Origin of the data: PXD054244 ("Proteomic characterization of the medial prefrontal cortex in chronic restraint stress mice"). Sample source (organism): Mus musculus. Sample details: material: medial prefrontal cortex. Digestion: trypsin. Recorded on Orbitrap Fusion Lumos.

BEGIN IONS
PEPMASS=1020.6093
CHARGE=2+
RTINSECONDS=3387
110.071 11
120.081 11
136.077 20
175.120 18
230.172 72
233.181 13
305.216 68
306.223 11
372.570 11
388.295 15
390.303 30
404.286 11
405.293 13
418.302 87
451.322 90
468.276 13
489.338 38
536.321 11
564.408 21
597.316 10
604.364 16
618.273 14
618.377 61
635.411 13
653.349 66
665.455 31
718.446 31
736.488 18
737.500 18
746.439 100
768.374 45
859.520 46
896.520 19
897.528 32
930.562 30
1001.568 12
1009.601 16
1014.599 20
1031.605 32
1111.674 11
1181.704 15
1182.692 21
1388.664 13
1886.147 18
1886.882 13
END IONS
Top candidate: [+304.2071]-LAEQIATLC[+57.0215]ATLK[+304.2071]
Estimated probability: 99%
Modifications: a TMTpro tag on the N-terminus, carbamidomethylation on C9 and a TMTpro tag on K13
Chemical formula: C78[13C]14H160N18[15N]4O26S
Calculated mass: 2039.1946 Da
Share of listed intensity explained: 59%
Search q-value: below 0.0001
Source protein: Syntaxin-binding protein 1 (Stxbp1, O08599)
Position in protein: 172-184
Organism: Mus musculus
Precursor neutral mass: 2039.204 Da
Order not shown by the fragments: none
Peaks accounted for:
m/z 746.439: b4
m/z 451.322: y1
m/z 418.302: b1
m/z 305.216: whole tag
m/z 618.377: b3
m/z 859.520: b5
m/z 489.338: b2
m/z 1031.605: b7
m/z 665.455: y3
m/z 718.446: a4
m/z 390.303: a1
m/z 930.562: b6
m/z 564.408: y2
m/z 1014.599: b7-NH3
m/z 896.520: y5
m/z 736.488: y4
m/z 1009.601: y6
m/z 1181.704: y8